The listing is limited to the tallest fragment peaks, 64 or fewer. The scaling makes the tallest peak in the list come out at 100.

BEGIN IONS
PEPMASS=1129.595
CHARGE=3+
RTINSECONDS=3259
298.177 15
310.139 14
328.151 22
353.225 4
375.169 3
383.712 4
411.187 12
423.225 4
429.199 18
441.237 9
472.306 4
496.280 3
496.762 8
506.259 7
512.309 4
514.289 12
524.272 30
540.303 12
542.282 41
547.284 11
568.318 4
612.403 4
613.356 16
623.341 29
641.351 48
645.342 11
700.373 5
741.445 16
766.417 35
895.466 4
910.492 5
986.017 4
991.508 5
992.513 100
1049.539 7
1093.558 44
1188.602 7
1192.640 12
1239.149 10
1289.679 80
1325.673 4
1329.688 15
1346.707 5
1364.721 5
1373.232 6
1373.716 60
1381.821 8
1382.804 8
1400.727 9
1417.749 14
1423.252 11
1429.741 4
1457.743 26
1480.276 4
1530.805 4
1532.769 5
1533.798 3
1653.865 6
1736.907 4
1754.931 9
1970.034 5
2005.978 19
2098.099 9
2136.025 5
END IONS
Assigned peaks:
y3+ 353.225
y5+ 568.318
y7+ 766.417
y7++ 383.712
y8+ 895.466
y9+ 992.513
y9++ 496.762
y10+ 1093.558
y10++ 547.284
y11+ 1192.640
y12+ 1289.679
y12++ 645.342
y13+ 1417.749
y14+ 1532.769
y19+ 2005.978
y23++ 1239.149
y26++ 1373.716
y27++ 1423.252
b3+ 328.151
b4+ 429.199
b5+ 542.282
b6+ 641.351
b9+ 910.492
b19+ 1970.034
b20+ 2098.099
b20++ 1049.539
y13-NH3+ 1400.727
y13-H2O++ 700.373
y26-H2O++ 1364.721
b3-H2O+ 310.139
b4-H2O+ 411.187
b5-H2O+ 524.272
b6-H2O+ 623.341
b17-NH3+ 1736.907
a5+ 514.289
a6+ 613.356
internal VPT 298.177
internal PETL 441.237
internal PK(+4.03)LE 472.306
internal PETLV 540.303
internal PTAPK(+4.03)L 612.403
Candidates, best first: {"TPETLVPTAPK(+4.03)LEPSTSTDQPVTPEPTSQATR(+6.02)": "99%"}
Elemental formula: C139[13C]6H234[2H]4N38O54; Explained intensity: 83%; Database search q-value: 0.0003; Protein: Mediator of DNA damage checkpoint protein 1 (MDC1, Q14676); Residues: 1403-1434; Species: Homo sapiens; Precursor neutral mass: 3385.763 Da; Residues the ladder does not order: T1-E3, P7-A9, P10-E13, P14-T18, P26-T27, S28-Q29, A30-R32

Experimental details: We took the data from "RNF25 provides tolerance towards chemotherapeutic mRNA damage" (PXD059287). Source organism: Homo sapiens. Conditions of this sample: strain: HAP1; material: cells; dose: 5 µM; time: 4 hours; extract: diGly (ubiquitin remnant) peptide enrichment. The protease used was trypsin. Instrument = Q Exactive Plus; fragmentation = HCD.